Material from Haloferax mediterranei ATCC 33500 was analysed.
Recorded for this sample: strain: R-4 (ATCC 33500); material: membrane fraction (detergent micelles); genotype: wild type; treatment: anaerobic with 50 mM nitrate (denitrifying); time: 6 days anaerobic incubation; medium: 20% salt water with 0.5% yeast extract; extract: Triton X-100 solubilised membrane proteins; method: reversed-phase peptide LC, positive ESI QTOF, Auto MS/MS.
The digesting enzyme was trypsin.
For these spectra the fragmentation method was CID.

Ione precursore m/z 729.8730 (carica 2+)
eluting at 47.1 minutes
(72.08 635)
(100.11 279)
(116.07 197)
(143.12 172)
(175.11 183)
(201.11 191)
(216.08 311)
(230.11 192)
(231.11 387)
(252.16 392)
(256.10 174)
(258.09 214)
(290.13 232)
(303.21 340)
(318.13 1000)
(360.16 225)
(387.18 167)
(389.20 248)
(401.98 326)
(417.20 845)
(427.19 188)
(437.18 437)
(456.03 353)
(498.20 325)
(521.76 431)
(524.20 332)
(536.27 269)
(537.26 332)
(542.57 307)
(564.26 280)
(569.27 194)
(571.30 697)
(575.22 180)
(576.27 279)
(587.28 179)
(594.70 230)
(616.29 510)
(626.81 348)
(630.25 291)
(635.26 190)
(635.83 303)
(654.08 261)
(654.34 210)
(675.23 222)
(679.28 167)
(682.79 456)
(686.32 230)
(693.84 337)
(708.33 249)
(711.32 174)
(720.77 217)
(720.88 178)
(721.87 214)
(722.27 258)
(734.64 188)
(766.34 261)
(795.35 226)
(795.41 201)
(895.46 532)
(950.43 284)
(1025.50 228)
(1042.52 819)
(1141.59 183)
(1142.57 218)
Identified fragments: {"303.21": "y2+ +KR", "895.46": "y7+", "1042.52": "y8+ +F", "521.76": "y8++", "1141.59": "y9+ +V", "571.30": "y9++", "635.83": "y10++ +E", "318.13": "b3+ +TSE", "417.20": "b4+ +V", "564.26": "b5+ +F", "389.20": "y6-NH3++", "1025.50": "y8-NH3+", "626.81": "y10-H2O++", "536.27": "a5+", "72.08": "immonium V"}
Top candidate: TSEVFTFDTQKR, 90%
Formula: C64H99N17O22
Calculated monoisotopic mass: 1457.7151 Da
Error: +11.2 ppm
Share of listed intensity explained: 36%
Bonds covered: 5 of 11
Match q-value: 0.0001
Taxon: Haloferax mediterranei
Order taken from the database: T1-S2, T6-Q10, K11-R12